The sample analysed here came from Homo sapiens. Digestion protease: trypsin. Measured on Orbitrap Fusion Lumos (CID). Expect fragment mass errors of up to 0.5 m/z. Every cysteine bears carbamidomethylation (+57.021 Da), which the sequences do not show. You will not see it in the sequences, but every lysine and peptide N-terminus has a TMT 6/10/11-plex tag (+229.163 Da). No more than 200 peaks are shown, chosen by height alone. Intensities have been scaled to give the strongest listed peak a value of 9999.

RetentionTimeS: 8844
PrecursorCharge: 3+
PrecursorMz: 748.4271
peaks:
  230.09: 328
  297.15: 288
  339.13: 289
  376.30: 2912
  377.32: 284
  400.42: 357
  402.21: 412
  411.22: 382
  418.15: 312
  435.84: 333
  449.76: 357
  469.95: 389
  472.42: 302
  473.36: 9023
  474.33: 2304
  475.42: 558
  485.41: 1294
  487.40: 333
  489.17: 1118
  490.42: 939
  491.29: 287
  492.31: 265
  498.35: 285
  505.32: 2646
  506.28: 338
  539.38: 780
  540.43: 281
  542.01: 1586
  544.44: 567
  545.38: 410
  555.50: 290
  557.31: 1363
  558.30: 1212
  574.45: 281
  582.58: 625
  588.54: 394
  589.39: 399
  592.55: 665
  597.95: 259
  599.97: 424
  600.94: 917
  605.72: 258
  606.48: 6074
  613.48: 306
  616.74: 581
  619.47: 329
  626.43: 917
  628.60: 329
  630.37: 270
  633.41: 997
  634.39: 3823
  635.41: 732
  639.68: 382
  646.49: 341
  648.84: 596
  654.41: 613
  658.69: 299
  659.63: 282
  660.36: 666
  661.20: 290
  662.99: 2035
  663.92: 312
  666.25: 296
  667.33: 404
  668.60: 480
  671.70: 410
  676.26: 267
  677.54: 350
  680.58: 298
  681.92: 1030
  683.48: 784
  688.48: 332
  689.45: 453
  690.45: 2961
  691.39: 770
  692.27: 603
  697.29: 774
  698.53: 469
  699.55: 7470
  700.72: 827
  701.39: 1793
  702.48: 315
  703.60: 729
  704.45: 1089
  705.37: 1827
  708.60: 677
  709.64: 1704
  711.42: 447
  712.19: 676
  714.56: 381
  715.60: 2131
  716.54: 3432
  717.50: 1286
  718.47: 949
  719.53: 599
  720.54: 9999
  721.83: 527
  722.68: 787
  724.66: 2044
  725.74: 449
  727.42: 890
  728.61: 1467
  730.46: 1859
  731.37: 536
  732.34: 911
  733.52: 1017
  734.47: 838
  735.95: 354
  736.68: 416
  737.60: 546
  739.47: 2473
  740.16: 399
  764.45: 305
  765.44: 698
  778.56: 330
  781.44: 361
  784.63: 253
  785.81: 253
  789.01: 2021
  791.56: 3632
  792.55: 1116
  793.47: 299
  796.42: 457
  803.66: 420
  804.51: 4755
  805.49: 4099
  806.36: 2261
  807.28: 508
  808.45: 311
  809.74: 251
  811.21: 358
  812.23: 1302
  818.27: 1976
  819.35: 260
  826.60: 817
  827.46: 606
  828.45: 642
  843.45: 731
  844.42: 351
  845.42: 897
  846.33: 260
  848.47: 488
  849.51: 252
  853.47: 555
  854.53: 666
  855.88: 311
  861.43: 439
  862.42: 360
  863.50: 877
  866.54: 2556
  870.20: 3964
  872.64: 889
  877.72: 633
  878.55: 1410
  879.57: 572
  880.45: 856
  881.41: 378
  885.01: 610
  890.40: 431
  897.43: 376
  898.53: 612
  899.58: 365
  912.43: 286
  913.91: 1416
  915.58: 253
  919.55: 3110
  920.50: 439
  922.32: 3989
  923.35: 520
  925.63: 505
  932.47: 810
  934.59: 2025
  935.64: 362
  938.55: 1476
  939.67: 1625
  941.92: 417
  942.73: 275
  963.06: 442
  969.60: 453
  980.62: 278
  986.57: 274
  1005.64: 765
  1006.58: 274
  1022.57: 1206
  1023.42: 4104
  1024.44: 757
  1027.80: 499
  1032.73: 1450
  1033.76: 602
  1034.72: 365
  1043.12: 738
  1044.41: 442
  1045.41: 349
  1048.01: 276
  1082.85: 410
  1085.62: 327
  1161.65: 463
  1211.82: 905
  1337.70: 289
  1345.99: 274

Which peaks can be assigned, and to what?
ion	m/z
y(1)	376.30
y(1) isotope	377.32
b(7) 2+	485.41
y(2)	505.32
y(2) isotope	506.28
b(8) 2+	542.01
b(9) 2+	606.48
y(3)	634.39
y(3) isotope	635.41
b(10) 2+	662.99
b(11) 2+	720.54
y(4)-NH3	730.46
y(4)-NH3 isotope	731.37
y(5)	804.51
b(14) 2+	870.20
b(6)-H2O	880.45
b(6)-H2O isotope	881.41
b(6)	898.53
b(6) isotope	899.58
y(6)	919.55
y(6) isotope	920.50
b(15) 2+	934.59
b(7)	969.60
y(7)	1032.73
y(7) isotope	1033.76
y(8)	1161.65
b(9)	1211.82

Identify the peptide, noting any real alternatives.
RENLGVALEIDGLEEK (very strong, 99%)